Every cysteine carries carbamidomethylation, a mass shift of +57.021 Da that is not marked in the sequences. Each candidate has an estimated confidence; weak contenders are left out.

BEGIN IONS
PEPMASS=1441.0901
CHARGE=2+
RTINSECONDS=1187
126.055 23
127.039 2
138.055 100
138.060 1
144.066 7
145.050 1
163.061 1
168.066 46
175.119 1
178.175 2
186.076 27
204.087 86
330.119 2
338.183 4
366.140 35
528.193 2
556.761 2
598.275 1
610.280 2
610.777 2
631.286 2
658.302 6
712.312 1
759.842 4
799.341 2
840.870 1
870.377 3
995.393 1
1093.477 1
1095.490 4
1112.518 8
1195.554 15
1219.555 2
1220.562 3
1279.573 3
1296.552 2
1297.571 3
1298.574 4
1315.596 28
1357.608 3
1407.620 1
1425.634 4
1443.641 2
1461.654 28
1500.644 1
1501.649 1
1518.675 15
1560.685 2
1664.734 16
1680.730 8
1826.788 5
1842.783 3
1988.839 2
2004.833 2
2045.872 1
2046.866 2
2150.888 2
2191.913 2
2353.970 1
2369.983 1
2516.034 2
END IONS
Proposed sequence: KN[+1768.6395]ASNMEYR
Confidence: 90%
Mods: an N-glycan of composition HexNAc4Hex5Fuc1 on N2 | Theoretical neutral mass: 2880.1476 Da | Matched intensity: 80% | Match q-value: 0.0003
Fragment ions: 175.119 -> y1 | 338.183 -> y2 | 712.312 -> y5 | 799.341 -> y6 | 870.377 -> y7 | 138.055 -> ox HexNAc fragment | 144.066 -> ox HexNAc fragment | 168.066 -> ox HexNAc-2H2O | 186.076 -> ox HexNAc-H2O | 204.087 -> ox HexNAc | 366.140 -> ox HexHexNAc | 528.193 -> ox Hex2HexNAc | 556.761 -> Y0++ | 658.302 -> Y1++ | 759.842 -> Y2++ | 840.870 -> Y3++ | 1112.518 -> Y0 | 1315.596 -> Y1 | 1461.654 -> Y1+Fuc | 1518.675 -> Y2 | 1664.734 -> Y2+Fuc | 1680.730 -> Y3 | 1842.783 -> Y4 | 2004.833 -> Y5

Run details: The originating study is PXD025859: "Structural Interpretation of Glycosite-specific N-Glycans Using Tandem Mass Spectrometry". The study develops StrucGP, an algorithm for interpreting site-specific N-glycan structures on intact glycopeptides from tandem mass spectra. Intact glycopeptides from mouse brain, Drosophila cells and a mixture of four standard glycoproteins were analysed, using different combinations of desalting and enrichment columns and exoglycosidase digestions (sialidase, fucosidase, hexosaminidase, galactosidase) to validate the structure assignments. Experimental condition: organism: Mus musculus; material: brain; treatment: sialidase. Digested with trypsin. Instrument and fragmentation method: Orbitrap Fusion Lumos, HCD.